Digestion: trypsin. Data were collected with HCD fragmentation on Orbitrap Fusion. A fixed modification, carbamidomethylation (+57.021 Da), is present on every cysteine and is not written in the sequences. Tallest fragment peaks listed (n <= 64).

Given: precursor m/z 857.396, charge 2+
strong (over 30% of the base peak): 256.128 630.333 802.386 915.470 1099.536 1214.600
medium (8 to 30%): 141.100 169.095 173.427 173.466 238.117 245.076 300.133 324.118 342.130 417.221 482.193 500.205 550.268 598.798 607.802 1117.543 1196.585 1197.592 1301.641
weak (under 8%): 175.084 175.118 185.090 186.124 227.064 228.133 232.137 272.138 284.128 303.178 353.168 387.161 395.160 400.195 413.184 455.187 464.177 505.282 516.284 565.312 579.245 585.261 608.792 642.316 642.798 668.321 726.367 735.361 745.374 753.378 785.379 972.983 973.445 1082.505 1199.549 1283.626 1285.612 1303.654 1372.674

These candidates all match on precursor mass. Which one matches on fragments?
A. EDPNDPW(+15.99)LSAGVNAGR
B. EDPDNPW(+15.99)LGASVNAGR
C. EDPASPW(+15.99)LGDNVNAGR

C
The number of matched b and y ions is 9 for A, 9 for B and 17 for C.

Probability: 0.90
Identified fragments: 175.118 -> y1, 227.064 -> b2-H2O, 232.137 -> y2, 238.117 -> internal PAS-H2O, 245.076 -> b2, 256.128 -> internal PAS, 272.138 -> internal PW(+15.99)-CO, 300.133 -> internal PW(+15.99), 303.178 -> y3, 324.118 -> b3-H2O, 342.130 -> b3, 395.160 -> b4-H2O, 400.195 -> y4-NH3, 417.221 -> y4, 482.193 -> b5-H2O, 500.205 -> b5, 516.284 -> y5, 550.268 -> y10-H2O 2+, 579.245 -> b6-H2O, 598.798 -> y11-H2O 2+, 607.802 -> y11 2+, 630.333 -> y6, 642.316 -> y12-H2O 2+, 642.798 -> y12-NH3 2+, 726.367 -> y14-H2O 2+, 735.361 -> y14 2+, 802.386 -> y8, 915.470 -> y9, 1099.536 -> y10-H2O, 1117.543 -> y10, 1196.585 -> y11-H2O, 1197.592 -> y11-H2O iso1, 1214.600 -> y11, 1283.626 -> y12-H2O, 1301.641 -> y12, 1372.674 -> y13